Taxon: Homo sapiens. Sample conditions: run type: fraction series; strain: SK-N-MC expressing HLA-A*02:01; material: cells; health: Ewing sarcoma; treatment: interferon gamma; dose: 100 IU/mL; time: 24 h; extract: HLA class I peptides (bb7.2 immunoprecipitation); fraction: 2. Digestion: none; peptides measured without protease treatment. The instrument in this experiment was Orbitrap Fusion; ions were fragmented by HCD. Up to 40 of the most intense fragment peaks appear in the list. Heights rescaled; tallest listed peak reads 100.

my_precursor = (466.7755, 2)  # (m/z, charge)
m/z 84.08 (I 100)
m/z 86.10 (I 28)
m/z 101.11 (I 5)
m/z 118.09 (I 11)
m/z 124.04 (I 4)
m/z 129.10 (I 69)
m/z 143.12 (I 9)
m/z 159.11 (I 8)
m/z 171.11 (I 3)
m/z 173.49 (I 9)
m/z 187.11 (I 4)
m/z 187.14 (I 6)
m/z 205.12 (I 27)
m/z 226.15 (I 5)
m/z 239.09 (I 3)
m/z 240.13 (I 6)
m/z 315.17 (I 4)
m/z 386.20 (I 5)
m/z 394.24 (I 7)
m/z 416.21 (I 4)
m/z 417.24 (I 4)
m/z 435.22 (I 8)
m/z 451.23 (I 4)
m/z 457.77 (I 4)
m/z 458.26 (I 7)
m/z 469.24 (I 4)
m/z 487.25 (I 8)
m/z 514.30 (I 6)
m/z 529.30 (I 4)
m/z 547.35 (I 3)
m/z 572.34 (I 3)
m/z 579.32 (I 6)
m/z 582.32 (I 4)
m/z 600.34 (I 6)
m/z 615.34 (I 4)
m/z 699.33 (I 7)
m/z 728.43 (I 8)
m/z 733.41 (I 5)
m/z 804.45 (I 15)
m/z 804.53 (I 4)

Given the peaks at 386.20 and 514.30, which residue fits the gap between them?
Gap 128.10: lysine (K), residue mass 128.09.

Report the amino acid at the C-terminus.
Valine (V).

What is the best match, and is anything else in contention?
  KAGEKTISV, 0.99

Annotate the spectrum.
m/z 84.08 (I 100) [K-NH3 immonium]
m/z 86.10 (I 28) [L/I immonium]
m/z 101.11 (I 5) [a1]
m/z 118.09 (I 11) [y1]
m/z 124.04 (I 4) [n/a]
m/z 129.10 (I 69) [n/a]
m/z 143.12 (I 9) [n/a]
m/z 159.11 (I 8) [n/a]
m/z 171.11 (I 3) [n/a]
m/z 173.49 (I 9) [n/a]
m/z 187.11 (I 4) [y2-H2O]
m/z 187.14 (I 6) [n/a]
m/z 205.12 (I 27) [y2]
m/z 226.15 (I 5) [n/a]
m/z 239.09 (I 3) [n/a]
m/z 240.13 (I 6) [b3-NH3]
m/z 315.17 (I 4) [int(GEK)]
m/z 386.20 (I 5) [b4]
m/z 394.24 (I 7) [n/a]
m/z 416.21 (I 4) [int(GEKT)]
m/z 417.24 (I 4) [n/a]
m/z 435.22 (I 8) [n/a]
m/z 451.23 (I 4) [n/a]
m/z 457.77 (I 4) [precursor-H2O++]
m/z 458.26 (I 7) [precursor-NH3++]
m/z 469.24 (I 4) [n/a]
m/z 487.25 (I 8) [n/a]
m/z 514.30 (I 6) [b5]
m/z 529.30 (I 4) [n/a]
m/z 547.35 (I 3) [y5]
m/z 572.34 (I 3) [n/a]
m/z 579.32 (I 6) [n/a]
m/z 582.32 (I 4) [n/a]
m/z 600.34 (I 6) [n/a]
m/z 615.34 (I 4) [b6]
m/z 699.33 (I 7) [n/a]
m/z 728.43 (I 8) [b7]
m/z 733.41 (I 5) [y7]
m/z 804.45 (I 15) [y8]
m/z 804.53 (I 4) [n/a]